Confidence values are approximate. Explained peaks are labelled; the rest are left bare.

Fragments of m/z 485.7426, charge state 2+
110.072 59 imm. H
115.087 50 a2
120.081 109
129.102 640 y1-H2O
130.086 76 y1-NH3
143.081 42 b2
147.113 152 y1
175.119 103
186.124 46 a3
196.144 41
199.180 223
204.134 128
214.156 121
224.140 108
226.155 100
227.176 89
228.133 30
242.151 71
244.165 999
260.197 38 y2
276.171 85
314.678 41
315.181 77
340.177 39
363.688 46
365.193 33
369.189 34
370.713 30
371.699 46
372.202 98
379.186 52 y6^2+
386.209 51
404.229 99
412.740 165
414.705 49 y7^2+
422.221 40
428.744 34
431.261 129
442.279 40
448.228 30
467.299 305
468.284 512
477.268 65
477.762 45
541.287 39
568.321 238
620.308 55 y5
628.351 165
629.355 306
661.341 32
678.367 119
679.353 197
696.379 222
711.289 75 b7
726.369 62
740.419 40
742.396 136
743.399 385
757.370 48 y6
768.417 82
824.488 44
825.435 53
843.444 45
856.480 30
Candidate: AAAHCQELK (strong)
Modifications: none
Formula: C40H67N13O13S
Calculated monoisotopic mass: 969.4702 Da
Mass error: +0.5 ppm
Cleavages seen: 5 of 8
Source protein: LAO/AO transport system ATPase (Amuc_2020, B2UP59)
Location: 217-225
Species: Akkermansia muciniphila
Order not fixed by the main ion series: C5-E7

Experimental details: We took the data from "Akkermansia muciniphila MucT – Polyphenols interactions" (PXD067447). Species: Akkermansia muciniphila ATCC BAA-835. Conditions of this sample: strain: MucT (ATCC BAA-835); material: cells; medium: basal medium; treatment: vehicle control; time: 12 h. Protein cleavage by trypsin. Instrument and fragmentation method: Orbitrap Exploris 480, HCD.